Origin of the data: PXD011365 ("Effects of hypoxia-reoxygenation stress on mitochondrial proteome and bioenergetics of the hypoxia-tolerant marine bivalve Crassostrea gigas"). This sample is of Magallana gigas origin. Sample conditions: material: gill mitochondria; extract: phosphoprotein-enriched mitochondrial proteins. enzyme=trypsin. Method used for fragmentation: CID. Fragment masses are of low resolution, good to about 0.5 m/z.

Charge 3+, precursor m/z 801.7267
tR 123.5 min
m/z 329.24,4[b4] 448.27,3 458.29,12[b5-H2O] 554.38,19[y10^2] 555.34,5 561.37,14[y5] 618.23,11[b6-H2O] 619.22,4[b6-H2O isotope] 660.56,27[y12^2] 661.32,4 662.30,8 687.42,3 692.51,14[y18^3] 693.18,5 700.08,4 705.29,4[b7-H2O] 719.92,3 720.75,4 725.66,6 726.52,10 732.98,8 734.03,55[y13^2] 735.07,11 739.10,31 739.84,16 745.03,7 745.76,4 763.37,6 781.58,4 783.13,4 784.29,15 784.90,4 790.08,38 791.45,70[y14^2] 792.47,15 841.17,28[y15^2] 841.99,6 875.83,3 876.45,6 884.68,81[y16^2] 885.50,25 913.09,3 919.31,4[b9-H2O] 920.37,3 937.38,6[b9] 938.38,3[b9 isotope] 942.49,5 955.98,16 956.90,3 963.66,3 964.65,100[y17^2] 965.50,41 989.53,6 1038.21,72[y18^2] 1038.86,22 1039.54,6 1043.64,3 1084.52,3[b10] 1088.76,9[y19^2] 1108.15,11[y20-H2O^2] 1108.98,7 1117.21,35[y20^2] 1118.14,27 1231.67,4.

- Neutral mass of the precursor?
  Applying (m/z − 1.00728) × 3 yields 2402.158 Da.

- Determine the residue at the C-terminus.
  K (lysine).

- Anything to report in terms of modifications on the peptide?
  Yes, the peptide bears carbamidomethylation on C6.

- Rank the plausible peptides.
  GLGTFC[Carbamidomethyl]SVDFPDGAFRDTVITK [0.99]

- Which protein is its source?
  (S)-3-amino-2-methylpropionate transaminase (CGI_10025808, K1QXS3), residues 377 to 398; number of other genes with the same peptide: 1.

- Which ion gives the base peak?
  m/z 964.65 is y17^2: the last 17 residues (CSVDFPDGAFRDTVITK), charge 2+.